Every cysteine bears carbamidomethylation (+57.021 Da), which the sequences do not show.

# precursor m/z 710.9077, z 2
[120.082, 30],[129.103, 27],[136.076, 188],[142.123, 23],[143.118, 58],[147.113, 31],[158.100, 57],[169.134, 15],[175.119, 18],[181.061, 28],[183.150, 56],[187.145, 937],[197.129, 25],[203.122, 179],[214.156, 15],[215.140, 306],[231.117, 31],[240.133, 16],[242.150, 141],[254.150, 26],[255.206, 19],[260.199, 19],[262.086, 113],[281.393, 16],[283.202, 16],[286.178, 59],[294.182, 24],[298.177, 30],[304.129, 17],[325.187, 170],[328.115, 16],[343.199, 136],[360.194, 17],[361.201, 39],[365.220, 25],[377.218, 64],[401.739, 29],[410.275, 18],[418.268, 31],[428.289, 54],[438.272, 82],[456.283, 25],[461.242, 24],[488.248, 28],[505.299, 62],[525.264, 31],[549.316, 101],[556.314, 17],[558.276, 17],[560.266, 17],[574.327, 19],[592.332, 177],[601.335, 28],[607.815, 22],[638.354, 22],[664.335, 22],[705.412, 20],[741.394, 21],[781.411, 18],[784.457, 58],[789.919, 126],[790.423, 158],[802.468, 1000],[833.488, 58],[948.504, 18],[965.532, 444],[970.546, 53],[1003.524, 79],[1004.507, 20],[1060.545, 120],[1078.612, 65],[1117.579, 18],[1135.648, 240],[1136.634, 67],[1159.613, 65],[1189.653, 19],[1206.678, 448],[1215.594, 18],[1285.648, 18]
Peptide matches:
1. TIAGLYPISSGTLK	confident, 99%
Modifications: none; Elemental formula: C65H109N15O20; Calculated mass: 1419.7973 Da; Share of listed intensity explained: 71%; Backbone bonds with an ion: 11 of 13; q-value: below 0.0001; Protein match: RfbE, O-antigen export system ATP-binding protein RfbE (rfbE, Q57EK6); Protein positions: 78-91; Species: Brucella abortus; Precursor neutral mass: 1419.801 Da
Annotation:
  802.468 y8
  187.145 a2
  1206.678 y12
  965.532 y9
  215.140 b2
  1135.648 y11
  136.076 imm(Y)
  592.332 y6
  325.187 b4-H2O
  242.150 internal IAG
  343.199 b4
  438.272 b5-H2O
  1078.612 y10
  505.299 y5
  286.178 b3
  784.457 y8-H2O
  428.289 a5
  418.268 y4
  147.113 y1
  298.177 internal PIS
  401.739 y8^2
  601.335 b6-H2O
  129.103 y1-H2O
  197.129 b2-H2O
  456.283 b5
  461.242 internal YPIS
  705.412 y7
  260.199 y2
  574.327 y6-H2O
  1189.653 y12-NH3
  948.504 y9-NH3

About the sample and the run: Source organism: Brucella abortus. Recorded for this sample: strain: 104-M; material: cells. Peptides were produced with trypsin as the protease. MS/MS acquired on Q Exactive.